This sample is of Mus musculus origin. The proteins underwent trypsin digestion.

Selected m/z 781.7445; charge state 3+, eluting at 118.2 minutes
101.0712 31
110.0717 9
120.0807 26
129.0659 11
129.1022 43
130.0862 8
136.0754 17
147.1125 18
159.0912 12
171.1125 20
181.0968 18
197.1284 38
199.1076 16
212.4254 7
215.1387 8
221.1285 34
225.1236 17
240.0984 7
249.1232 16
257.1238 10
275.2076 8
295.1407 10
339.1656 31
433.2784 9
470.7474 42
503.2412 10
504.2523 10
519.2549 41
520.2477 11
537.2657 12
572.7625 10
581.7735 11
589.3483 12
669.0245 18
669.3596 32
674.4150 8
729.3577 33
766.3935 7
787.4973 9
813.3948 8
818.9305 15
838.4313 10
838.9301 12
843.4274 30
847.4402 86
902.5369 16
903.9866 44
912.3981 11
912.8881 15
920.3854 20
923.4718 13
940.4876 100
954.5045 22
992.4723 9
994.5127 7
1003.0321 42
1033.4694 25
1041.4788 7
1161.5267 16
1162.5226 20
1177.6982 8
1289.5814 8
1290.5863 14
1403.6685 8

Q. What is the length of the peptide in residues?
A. 21 amino acid residues.

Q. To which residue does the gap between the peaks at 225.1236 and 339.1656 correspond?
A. The gap amounts to 114.0420; the matching residue is asparagine (N) at residue mass 114.0429.

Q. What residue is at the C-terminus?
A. Lysine, symbol K.

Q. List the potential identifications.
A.
- [Gln->pyro-Glu]-QINPTLGSQEDFKDLLQSAKK (99%)

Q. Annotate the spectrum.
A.
101.0712 imm Q
120.0807 imm F
129.1022 y1-H2O
130.0862 y1-NH3
147.1125 y1
171.1125 LG internal
181.0968 PT-H2O internal
197.1284 a2
199.1076 PT internal
215.1387 TL internal
225.1236 b2
275.2076 y2
339.1656 b3
433.2784 y4
519.2549 b5-H2O
537.2657 b5
589.3483 y10++
669.0245 y18+++
669.3596 y18+++ M+1
674.4150 y6
787.4973 y7
818.9305 y14++
838.4313 y15-H2O++
838.9301 y15-NH3++
847.4402 y15++
902.5369 y8
903.9866 y16++
954.5045 y17++
994.5127 y18-NH3++
1003.0321 y18++
1177.6982 y10
Probably mixed in: TFAADHNYLQQLPPEIGNWK (3+, m/z 781.39): b2 249.1232, y4 504.2523, b8 920.3854, y8 940.4876, b9 1033.4694, b10 1161.5267, b11 1289.5814